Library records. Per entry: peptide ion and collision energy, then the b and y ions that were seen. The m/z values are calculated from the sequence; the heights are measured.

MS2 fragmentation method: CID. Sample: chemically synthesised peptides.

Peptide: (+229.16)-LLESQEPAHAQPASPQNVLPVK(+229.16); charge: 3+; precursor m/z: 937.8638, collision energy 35
  343.254 4 <b1>
  376.276 18 <y1>
  456.338 4 <b2>
  475.344 3 <y2>
  562.355 5 <y8^2>
  572.397 81 <y3>
  585.381 13 <b3>
  605.871 2 <y9^2>
  617.835 36 <b9^2>
  641.390 1 <y10^2>
  653.354 28 <b10^2>
  672.413 4 <b4>
  685.481 51 <y4>
  689.916 26 <y11^2>
  717.383 100 <b11^2>
  753.946 2 <y12^2>
  765.909 8 <b12^2>
  784.549 10 <y5>
  789.464 3 <y13^2>
  800.472 15 <b5>
  801.428 26 <b13^2>
  844.944 37 <b14^2>
  857.994 12 <y14^2>
  893.470 8 <b15^2>
  898.592 9 <y6>
  929.514 20 <b6>
  957.500 6 <b16^2>
  1006.560 6 <y17^2>
  1014.521 14 <b17^2>
  1026.651 5 <y7>
  1064.055 64 <b18^2>
  1070.589 2 <y18^2>
  1097.604 25 <b8>
  1114.105 8 <y19^2>
  1120.597 74 <b19^2>
  1123.704 55 <y8>
  1169.124 3 <b20^2>
  1178.627 4 <y20^2>
  1210.736 16 <y9>
  1218.658 9 <b21^2>
  1234.663 14 <b9>
  1235.169 12 <y21^2>
  1281.773 5 <y10>
  1305.700 11 <b10>
  1378.826 58 <y11>
  1433.759 32 <b11>
  1506.884 6 <y12>
  1577.921 5 <y13>
  1601.849 4 <b13>
  1688.880 4 <b14>

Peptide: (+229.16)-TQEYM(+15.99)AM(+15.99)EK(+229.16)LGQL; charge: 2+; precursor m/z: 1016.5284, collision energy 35
  588.319 33 <b3>
  787.524 33 <y5>
  801.899 33 <b9^2>
  858.441 67 <b10^2>
  886.952 67 <b11^2>
  950.981 100 <b12^2>

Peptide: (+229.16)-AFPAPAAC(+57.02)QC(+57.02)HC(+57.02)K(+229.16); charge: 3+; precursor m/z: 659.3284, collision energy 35
  188.642 2 <y1^2>
  301.207 19 <b1>
  337.186 19 <y3^2>
  376.276 38 <y1>
  417.202 9 <y4^2>
  448.276 31 <b2>
  481.231 6 <y5^2>
  536.306 72 <y2>
  545.328 19 <b3>
  561.246 36 <y6^2>
  596.765 55 <y7^2>
  616.366 100 <b4>
  632.283 27 <y8^2>
  673.365 38 <y3>
  680.810 50 <y9^2>
  713.418 17 <b5>
  716.328 11 <y10^2>
  720.839 18 <b11^2>
  764.855 42 <y11^2>
  784.456 25 <b6>
  800.855 19 <b12^2>
  833.396 25 <y4>
  838.389 27 <y12^2>
  855.493 44 <b7>
  961.455 15 <y5>
  1015.523 9 <b8>
  1121.485 11 <y6>
  1143.582 11 <b9>
  1192.522 3 <y7>
  1263.559 2 <y8>
  1303.612 7 <b10>
  1360.612 2 <y9>

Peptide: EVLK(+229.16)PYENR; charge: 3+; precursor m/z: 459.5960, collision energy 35
  175.119 8 <y1>
  229.118 4 <b2>
  289.162 2 <y2>
  291.138 2 <y4^2>
  339.664 76 <y5^2>
  342.202 29 <b3>
  350.234 51 <b4^2>
  398.760 6 <b5^2>
  418.204 11 <y3>
  480.292 7 <b6^2>
  518.293 19 <y6^2>
  544.813 5 <b7^2>
  574.835 17 <y7^2>
  581.268 5 <y4>
  601.835 11 <b8^2>
  624.369 4 <y8^2>
  678.321 100 <y5>
  699.460 8 <b4>

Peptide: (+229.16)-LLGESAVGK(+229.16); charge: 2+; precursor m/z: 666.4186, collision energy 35
  302.205 1 <y4^2>
  343.254 81 <b1>
  376.276 14 <y1>
  410.242 3 <y6^2>
  433.297 72 <y2>
  438.753 1 <y7^2>
  456.338 55 <b2>
  495.295 7 <y8^2>
  513.360 23 <b3>
  532.366 57 <y3>
  603.403 39 <y4>
  642.402 82 <b4>
  690.435 78 <y5>
  729.434 30 <b5>
  800.472 43 <b6>
  819.477 18 <y6>
  876.499 97 <y7>
  899.540 51 <b7>
  956.561 15 <b8>
  989.583 100 <y8>

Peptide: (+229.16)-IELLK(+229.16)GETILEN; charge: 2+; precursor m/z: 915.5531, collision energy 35
  343.254 5 <b1>
  472.297 6 <b2>
  488.271 1 <y4>
  556.876 3 <b6^2>
  585.381 7 <b3>
  589.319 2 <y5>
  621.397 18 <b7^2>
  671.921 32 <b8^2>
  679.908 6 <y10^2>
  698.465 8 <b4>
  718.362 5 <y6>
  728.463 39 <b9^2>
  744.430 10 <y11^2>
  775.383 6 <y7>
  785.005 58 <b10^2>
  849.526 100 <b11^2>
  1055.723 7 <b5>
  1112.744 3 <b6>
  1132.641 4 <y8>
  1241.787 6 <b7>
  1245.725 4 <y9>
  1342.835 3 <b8>
  1358.809 3 <y10>
  1455.919 2 <b9>
  1487.852 3 <y11>
  1569.003 1 <b10>

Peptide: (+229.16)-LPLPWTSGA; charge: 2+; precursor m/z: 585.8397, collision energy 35
  234.108 9 <y3>
  335.156 21 <y4>
  343.254 12 <b1>
  440.307 1 <b2>
  521.235 5 <y5>
  553.391 100 <b3>
  618.288 82 <y6>
  650.444 1 <b4>
  828.425 11 <y8>
  836.523 35 <b5>
  937.571 22 <b6>
  1024.603 2 <b7>

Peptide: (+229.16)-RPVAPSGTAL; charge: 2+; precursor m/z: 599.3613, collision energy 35
  203.139 3 <y2>
  375.745 2 <b5^2>
  386.271 10 <b1>
  419.261 5 <b6^2>
  448.240 8 <y5>
  483.324 2 <b2>
  498.295 49 <b8^2>
  533.814 100 <b9^2>
  545.293 17 <y6>
  582.393 6 <b3>
  616.330 4 <y7>
  653.430 19 <b4>
  812.451 6 <y9>
  837.514 3 <b6>
  894.536 5 <b7>
  995.584 7 <b8>
  1066.621 3 <b9>

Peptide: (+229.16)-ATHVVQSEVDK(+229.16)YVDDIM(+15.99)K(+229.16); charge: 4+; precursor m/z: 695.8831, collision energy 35
  319.695 11 <b4^2>
  369.229 11 <b5^2>
  376.276 22 <y1>
  433.728 11 <y5^2>
  523.311 22 <y2>
  539.314 11 <b3>
  541.296 11 <b8^2>
  551.651 6 <b11^3>
  564.794 28 <y7^2>
  590.830 6 <b9^2>
  606.005 28 <b12^3>
  638.382 33 <b4>
  639.028 11 <b13^3>
  677.370 100 <b14^3>
  682.027 11 <y13^3>
  715.712 28 <b15^3>
  737.451 6 <b5>
  753.407 11 <b16^3>
  800.936 11 <y9^2>
  802.419 11 <b17^3>
  850.471 11 <y10^2>
  866.449 11 <y5>
  914.992 6 <y11^2>
  958.508 11 <y12^2>
  965.518 11 <y6>
  1015.552 6 <b14^2>
  1022.537 11 <y13^2>
  1072.072 6 <y14^2>

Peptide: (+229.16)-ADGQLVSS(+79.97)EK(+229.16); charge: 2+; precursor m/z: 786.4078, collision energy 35
  301.207 16 <b1>
  376.276 75 <y1>
  416.234 100 <b2>
  429.712 28 <y5^2>
  473.256 81 <b3>
  486.254 5 <y6^2>
  505.318 57 <y2>
  550.284 4 <y7^2>
  578.794 5 <y8^2>
  601.314 22 <b4>
  636.308 12 <y9^2>
  672.317 17 <y3>
  714.398 42 <b5>
  759.349 37 <y4>
  813.467 54 <b6>
  858.417 13 <y5>
  900.499 15 <b7>
  971.501 9 <y6>
  1067.497 3 <b8>
  1099.560 22 <y7>
  1156.581 67 <y8>
  1196.540 10 <b9>
  1271.608 7 <y9>

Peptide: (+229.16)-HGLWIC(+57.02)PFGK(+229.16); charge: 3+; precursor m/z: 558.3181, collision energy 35
  217.152 3 <y2^2>
  339.213 56 <y4^2>
  362.211 6 <b4^2>
  376.276 4 <y1>
  419.228 24 <y5^2>
  433.297 21 <y2>
  475.770 3 <y6^2>
  498.768 100 <b6^2>
  537.335 4 <b3>
  547.294 2 <b7^2>
  568.810 1 <y7^2>
  580.366 9 <y3>
  620.829 10 <b8^2>
  649.339 4 <b9^2>
  677.418 97 <y4>
  723.414 6 <b4>
  836.498 14 <b5>
  837.449 12 <y5>
  996.529 19 <b6>